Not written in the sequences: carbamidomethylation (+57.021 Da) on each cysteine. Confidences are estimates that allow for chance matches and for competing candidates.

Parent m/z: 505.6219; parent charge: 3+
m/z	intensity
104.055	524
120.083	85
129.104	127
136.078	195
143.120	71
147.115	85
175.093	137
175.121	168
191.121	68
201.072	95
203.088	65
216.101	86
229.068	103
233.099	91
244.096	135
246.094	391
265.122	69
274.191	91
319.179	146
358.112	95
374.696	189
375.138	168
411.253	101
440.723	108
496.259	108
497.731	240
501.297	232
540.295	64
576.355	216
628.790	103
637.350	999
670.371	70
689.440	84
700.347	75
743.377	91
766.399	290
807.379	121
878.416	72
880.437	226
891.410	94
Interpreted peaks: 501.297 y(9)++ | 576.355 y(5) | 175.121 y(1) | 496.259 b(5)-H2O | 689.440 y(6)
Suggested sequence: QAVTNPNTISSVKR (prob. 0.90)
Modified residues: none
Elemental formula: C63H111N21O22
Calculated mass: 1513.8213 Da
Intensity explained: 12%
Cleavages seen: 4 of 13
From protein: Chaperone protein DnaK (dnaK, A0AAW9JWT8)
Residues: 56-69
Neutral mass: 1513.844 Da
Order not fixed by the main ion series: Q1-N5, P6-T8, S10-K13

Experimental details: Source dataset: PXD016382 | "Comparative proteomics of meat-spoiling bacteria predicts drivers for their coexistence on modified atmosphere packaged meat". Experimental condition: material: bacterial cells; medium: meat simulation medium; time: exponential growth phase. Cleavage enzyme: trypsin. Fragment spectra were generated by HCD and measured on Q Exactive HF-X.